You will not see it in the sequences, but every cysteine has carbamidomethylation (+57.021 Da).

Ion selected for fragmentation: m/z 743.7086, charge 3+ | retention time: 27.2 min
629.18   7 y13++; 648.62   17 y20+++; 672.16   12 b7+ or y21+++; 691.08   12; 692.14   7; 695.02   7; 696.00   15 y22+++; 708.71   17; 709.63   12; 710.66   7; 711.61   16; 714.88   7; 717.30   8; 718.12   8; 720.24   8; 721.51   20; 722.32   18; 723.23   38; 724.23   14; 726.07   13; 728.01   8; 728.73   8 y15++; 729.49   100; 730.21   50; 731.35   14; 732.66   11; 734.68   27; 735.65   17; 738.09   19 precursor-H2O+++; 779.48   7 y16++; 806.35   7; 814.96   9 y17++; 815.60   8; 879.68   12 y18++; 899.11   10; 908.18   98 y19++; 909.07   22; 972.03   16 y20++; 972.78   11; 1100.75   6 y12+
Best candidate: (+43.01)-TAAKGEATAERPGEAAVASSPSK (long shot, 35%); none of these (likely, 65%)
Observed mass: 2228.104 Da

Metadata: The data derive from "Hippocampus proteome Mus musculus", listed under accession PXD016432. Derived from Mus musculus. Protease: trypsin. The measurements used Orbitrap Fusion ETD as the mass spectrometer and CID for fragmentation. Fragments were measured at unit resolution, so match them within 0.5 m/z.